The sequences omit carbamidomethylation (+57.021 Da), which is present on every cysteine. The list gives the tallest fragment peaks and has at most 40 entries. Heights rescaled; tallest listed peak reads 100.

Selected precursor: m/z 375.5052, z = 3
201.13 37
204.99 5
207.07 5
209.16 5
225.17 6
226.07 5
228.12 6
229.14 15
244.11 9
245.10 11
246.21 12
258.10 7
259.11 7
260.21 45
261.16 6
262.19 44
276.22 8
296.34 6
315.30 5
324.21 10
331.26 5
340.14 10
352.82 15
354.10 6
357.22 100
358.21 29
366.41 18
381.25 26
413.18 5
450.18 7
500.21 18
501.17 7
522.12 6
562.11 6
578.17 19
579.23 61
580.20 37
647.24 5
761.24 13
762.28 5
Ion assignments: b2 201.13; y7++ 381.25; y4 500.21; y6++ 352.82; y7 761.24; y5++ 324.21; y2 276.22; y2-H2O 258.10; y4 iso1 501.17; y7 iso1 762.28; y5 647.24; y3++ 207.07; y3 413.18
Interpretation: EAYGGFSHEK - 0.99
Modified residues: none
Matched intensity: 25%
Cleavages seen: 7 of 9
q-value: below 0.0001
Source protein: UPF0750 membrane protein YdeO (ydeO, P96672)
Measured neutral mass: 1123.494 Da
Stretches of unproven order: E1-A2, E9-K10

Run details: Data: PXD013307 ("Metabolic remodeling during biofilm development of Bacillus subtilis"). Organism(s): Bacillus subtilis subsp. subtilis NCIB 3610 = ATCC 6051 = DSM 10. Conditions of this sample: strain: NCIB 3610; material: pellicle biofilm cells; time: 28 h. Digestion: trypsin. Ion dissociation was performed by HCD. The fragment scans are low resolution (about ±0.5 m/z).